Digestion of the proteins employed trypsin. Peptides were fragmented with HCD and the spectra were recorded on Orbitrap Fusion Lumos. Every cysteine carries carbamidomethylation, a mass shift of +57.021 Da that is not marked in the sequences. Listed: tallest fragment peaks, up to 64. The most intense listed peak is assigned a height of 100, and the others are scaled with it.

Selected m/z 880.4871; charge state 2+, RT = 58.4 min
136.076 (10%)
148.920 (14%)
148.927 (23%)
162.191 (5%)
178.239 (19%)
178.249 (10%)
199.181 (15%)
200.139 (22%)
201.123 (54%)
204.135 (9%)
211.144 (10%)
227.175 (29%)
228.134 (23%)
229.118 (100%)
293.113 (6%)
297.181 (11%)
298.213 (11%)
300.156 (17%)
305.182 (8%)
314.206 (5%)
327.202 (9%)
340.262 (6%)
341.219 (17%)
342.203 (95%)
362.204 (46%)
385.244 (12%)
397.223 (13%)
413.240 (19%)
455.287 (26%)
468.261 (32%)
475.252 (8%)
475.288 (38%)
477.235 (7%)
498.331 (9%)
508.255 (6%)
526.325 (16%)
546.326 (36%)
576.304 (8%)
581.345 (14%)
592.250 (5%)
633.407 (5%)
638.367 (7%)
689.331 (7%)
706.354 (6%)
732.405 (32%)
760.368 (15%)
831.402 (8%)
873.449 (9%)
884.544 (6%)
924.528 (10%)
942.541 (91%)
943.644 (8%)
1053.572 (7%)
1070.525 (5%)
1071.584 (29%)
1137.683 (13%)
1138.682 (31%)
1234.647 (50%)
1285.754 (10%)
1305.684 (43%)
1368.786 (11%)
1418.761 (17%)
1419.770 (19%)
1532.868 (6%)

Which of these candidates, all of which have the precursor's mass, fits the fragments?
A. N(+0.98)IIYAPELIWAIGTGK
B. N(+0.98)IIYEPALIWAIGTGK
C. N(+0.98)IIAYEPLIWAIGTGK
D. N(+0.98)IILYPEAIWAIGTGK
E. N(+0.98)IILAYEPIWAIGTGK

E, namely N(+0.98)IILAYEPIWAIGTGK.

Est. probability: 98%
Peak annotations:
- 204.135: y2+ +GK
- 305.182: y3+ +T
- 362.204: y4+ +G
- 475.288: y5+ +I
- 546.326: y6+ +A
- 732.405: y7+ +W
- 942.541: y9+ +PI
- 1071.584: y10+ +E
- 1234.647: y11+ +Y
- 1305.684: y12+ +A
- 1418.761: y13+ +L
- 229.118: b2+ +N(+0.98)I
- 342.203: b3+ +I
- 455.287: b4+ +L
- 526.325: b5+ +A
- 924.528: y9-H2O+
- 1053.572: y10-H2O+
- 201.123: a2+
- 314.206: a3+
- 498.331: a5+
- 199.181: int II-CO
- 211.144: int PI
- 227.175: int II
- 293.113: int YE
- 298.213: int ILA
- 340.262: int IIL
- 397.223: int PIW
- 468.261: int PIWA
- 477.235: int LAYE
- 581.345: int PIWAI
- 638.367: int PIWAIG
- 136.076: immonium Y
- 1419.770: y13+ isotope